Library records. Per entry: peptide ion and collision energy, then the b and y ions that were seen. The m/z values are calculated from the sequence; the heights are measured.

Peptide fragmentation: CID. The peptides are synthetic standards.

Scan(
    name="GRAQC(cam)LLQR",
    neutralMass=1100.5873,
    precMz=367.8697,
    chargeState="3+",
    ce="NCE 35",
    peakList=[(152.092, 1, "y2 2+"), (175.119, 3, "y1"), (207.116, 2, "b4 2+"), (208.634, 7, "y3 2+"), (214.130, 1, "b2"), (265.176, 4, "y4 2+"), (285.167, 1, "b3"), (287.132, 19, "b5 2+"), (303.178, 26, "y2"), (343.674, 100, "b6 2+"), (345.192, 10, "y5 2+"), (400.216, 29, "b7 2+"), (409.221, 1, "y6 2+"), (413.226, 3, "b4"), (416.262, 88, "y3"), (444.740, 1, "y7 2+"), (464.245, 5, "b8 2+"), (522.790, 1, "y8 2+"), (529.346, 12, "y4"), (573.256, 4, "b5"), (686.340, 4, "b6"), (689.376, 2, "y5"), (799.424, 1, "b7")]
)

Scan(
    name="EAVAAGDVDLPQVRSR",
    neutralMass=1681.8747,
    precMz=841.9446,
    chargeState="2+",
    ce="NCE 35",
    peakList=[(262.151, 2, "y2"), (300.155, 2, "b3"), (418.252, 2, "y3"), (442.230, 5, "b5"), (485.775, 4, "y8 2+"), (499.251, 2, "b6"), (517.320, 2, "y4"), (535.309, 56, "y9 2+"), (592.823, 5, "y10 2+"), (614.278, 11, "b7"), (621.333, 2, "y11 2+"), (645.379, 4, "y5"), (656.852, 2, "y12 2+"), (692.371, 4, "y13 2+"), (711.373, 4, "b14 2+"), (713.346, 8, "b8"), (741.905, 6, "y14 2+"), (742.432, 24, "y6"), (777.423, 31, "y15 2+"), (828.373, 27, "b9"), (855.516, 100, "y7"), (941.457, 2, "b10"), (970.543, 5, "y8"), (1038.510, 1, "b11"), (1069.611, 15, "y9"), (1166.569, 1, "b12"), (1184.638, 2, "y10"), (1241.660, 2, "y11"), (1265.637, 1, "b13"), (1312.697, 2, "y12"), (1383.734, 1, "y13"), (1421.738, 4, "b14"), (1482.802, 1, "y14"), (1508.770, 3, "b15"), (1553.839, 1, "y15")]
)

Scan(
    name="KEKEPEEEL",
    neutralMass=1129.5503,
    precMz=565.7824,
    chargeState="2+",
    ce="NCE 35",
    peakList=[(258.145, 7, "b2"), (261.145, 4, "y2"), (306.671, 1, "b5 2+"), (371.193, 4, "b6 2+"), (386.240, 10, "b3"), (390.187, 4, "y3"), (435.714, 10, "b7 2+"), (500.235, 100, "b8 2+"), (501.735, 3, "y8 2+"), (515.282, 27, "b4"), (519.230, 1, "y4"), (612.335, 3, "b5"), (616.282, 64, "y5"), (741.378, 17, "b6"), (745.325, 7, "y6"), (870.420, 35, "b7"), (873.420, 19, "y7"), (999.463, 7, "b8"), (1002.463, 35, "y8")]
)

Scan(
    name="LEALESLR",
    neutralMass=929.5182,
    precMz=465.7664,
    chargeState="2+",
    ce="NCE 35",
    peakList=[(175.119, 1, "y1"), (243.134, 43, "b2"), (288.203, 2, "y2"), (309.184, 1, "y5 2+"), (314.171, 15, "b3"), (344.703, 1, "y6 2+"), (375.235, 12, "y3"), (409.224, 1, "y7 2+"), (427.255, 8, "b4"), (504.278, 27, "y4"), (556.298, 4, "b5"), (617.362, 19, "y5"), (643.330, 1, "b6"), (688.399, 100, "y6"), (756.414, 1, "b7"), (817.441, 5, "y7")]
)

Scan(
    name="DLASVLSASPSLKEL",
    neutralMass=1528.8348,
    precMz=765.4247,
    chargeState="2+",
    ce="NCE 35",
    peakList=[(229.118, 2, "b2"), (261.145, 3, "y2"), (300.155, 3, "b3"), (387.187, 2, "b4"), (387.224, 2, "y7 2+"), (389.239, 15, "y3"), (466.258, 1, "y9 2+"), (486.256, 7, "b5"), (502.324, 5, "y4"), (522.800, 1, "y10 2+"), (572.335, 1, "y11 2+"), (589.356, 2, "y5"), (599.340, 19, "b6"), (615.851, 1, "y12 2+"), (635.356, 9, "b13 2+"), (651.369, 6, "y13 2+"), (686.372, 100, "b7"), (686.408, 100, "y6"), (699.877, 52, "b14 2+"), (707.911, 4, "y14 2+"), (757.409, 4, "b8"), (773.440, 23, "y7"), (844.441, 68, "b9"), (844.477, 68, "y8"), (931.509, 36, "y9"), (941.494, 1, "b10"), (1028.526, 4, "b11"), (1044.594, 20, "y10"), (1141.610, 17, "b12"), (1143.662, 4, "y11"), (1230.694, 6, "y12"), (1269.705, 24, "b13"), (1301.731, 1, "y13"), (1398.747, 7, "b14")]
)

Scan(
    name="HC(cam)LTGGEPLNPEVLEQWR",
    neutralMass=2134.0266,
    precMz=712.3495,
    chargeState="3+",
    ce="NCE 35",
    peakList=[(245.132, 1, "y3 2+"), (285.129, 1, "b5 2+"), (298.097, 2, "b2"), (309.653, 1, "y4 2+"), (313.639, 1, "b6 2+"), (361.198, 24, "y2"), (366.195, 1, "y5 2+"), (378.161, 1, "b7 2+"), (411.181, 2, "b3"), (415.730, 3, "y6 2+"), (480.251, 1, "y7 2+"), (483.229, 17, "b9 2+"), (489.257, 22, "y3"), (512.229, 5, "b4"), (528.777, 100, "y8 2+"), (540.251, 66, "b10 2+"), (569.250, 4, "b5"), (585.799, 35, "y9 2+"), (588.777, 7, "b11 2+"), (618.299, 56, "y4"), (626.271, 3, "b6"), (642.341, 1, "y10 2+"), (653.298, 22, "b12 2+"), (690.867, 51, "y11 2+"), (702.832, 71, "b13 2+"), (731.383, 46, "y5"), (755.314, 79, "b7"), (755.388, 79, "y12 2+"), (783.899, 1, "y13 2+"), (812.410, 2, "y14 2+"), (830.452, 25, "y6"), (852.367, 1, "b8"), (862.934, 1, "y15 2+"), (959.495, 5, "y7"), (965.451, 34, "b9"), (1056.547, 80, "y8"), (1079.494, 71, "b10"), (1170.590, 12, "y9"), (1176.547, 1, "b11"), (1305.589, 1, "b12"), (1380.727, 1, "y11"), (1404.658, 1, "b13"), (1517.742, 1, "b14")]
)

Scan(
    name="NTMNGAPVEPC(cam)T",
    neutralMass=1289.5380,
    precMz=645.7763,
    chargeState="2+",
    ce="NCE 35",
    peakList=[(216.098, 1, "b2"), (280.096, 1, "y2"), (347.138, 1, "b3"), (377.149, 10, "y3"), (461.181, 1, "b4"), (506.192, 22, "y4"), (518.203, 1, "b5"), (589.240, 51, "b6"), (605.260, 3, "y5"), (686.293, 1, "b7"), (702.313, 100, "y6"), (773.350, 1, "y7"), (785.361, 33, "b8"), (830.371, 4, "y8"), (914.404, 15, "b9"), (944.414, 1, "y9"), (1011.456, 1, "b10"), (1075.455, 1, "y10"), (1171.487, 1, "b11"), (1176.502, 1, "y11")]
)

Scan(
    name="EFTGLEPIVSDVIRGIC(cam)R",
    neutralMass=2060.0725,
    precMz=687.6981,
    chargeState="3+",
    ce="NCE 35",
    peakList=[(253.131, 1, "y4 2+"), (277.118, 2, "b2"), (331.182, 1, "y5 2+"), (335.150, 1, "y2"), (378.166, 1, "b3"), (387.724, 1, "y6 2+"), (437.258, 3, "y7 2+"), (448.234, 1, "y3"), (494.771, 2, "y8 2+"), (505.255, 2, "y4"), (538.287, 5, "y9 2+"), (548.271, 2, "b5"), (587.822, 5, "y10 2+"), (644.364, 2, "y11 2+"), (661.356, 3, "y5"), (677.314, 3, "b6"), (692.890, 18, "y12 2+"), (757.411, 100, "y13 2+"), (774.367, 1, "b7"), (774.440, 1, "y6"), (778.920, 1, "b14 2+"), (807.430, 1, "b15 2+"), (813.953, 16, "y14 2+"), (863.972, 1, "b16 2+"), (873.509, 1, "y7"), (887.451, 1, "b8"), (892.988, 31, "y16 2+"), (943.988, 1, "b17 2+"), (966.522, 2, "y17 2+"), (986.519, 1, "b9"), (988.536, 1, "y8"), (1073.551, 1, "b10"), (1075.568, 1, "y9"), (1174.636, 1, "y10"), (1188.578, 1, "b11"), (1287.647, 1, "b12"), (1287.720, 1, "y11"), (1613.853, 1, "b15")]
)

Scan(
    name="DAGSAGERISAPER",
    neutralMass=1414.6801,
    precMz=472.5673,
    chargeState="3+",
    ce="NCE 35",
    peakList=[(152.584, 1, "y2 2+"), (175.119, 3, "y1"), (187.071, 18, "b2"), (201.111, 2, "y3 2+"), (236.629, 1, "y4 2+"), (244.093, 4, "b3"), (280.145, 1, "y5 2+"), (304.162, 1, "y2"), (331.125, 11, "b4"), (372.667, 5, "b8 2+"), (401.214, 11, "y3"), (402.162, 10, "b5"), (429.209, 11, "b9 2+"), (459.183, 3, "b6"), (472.251, 1, "y4"), (472.725, 1, "b10 2+"), (479.259, 3, "y8 2+"), (507.770, 38, "y9 2+"), (508.244, 28, "b11 2+"), (543.289, 59, "y10 2+"), (556.770, 1, "b12 2+"), (559.283, 14, "y5"), (586.805, 26, "y11 2+"), (588.226, 6, "b7"), (615.315, 100, "y12 2+"), (621.291, 1, "b13 2+"), (650.834, 2, "y13 2+"), (672.367, 3, "y6"), (744.327, 2, "b8"), (828.469, 1, "y7"), (857.411, 1, "b9"), (944.443, 1, "b10"), (1015.480, 1, "b11")]
)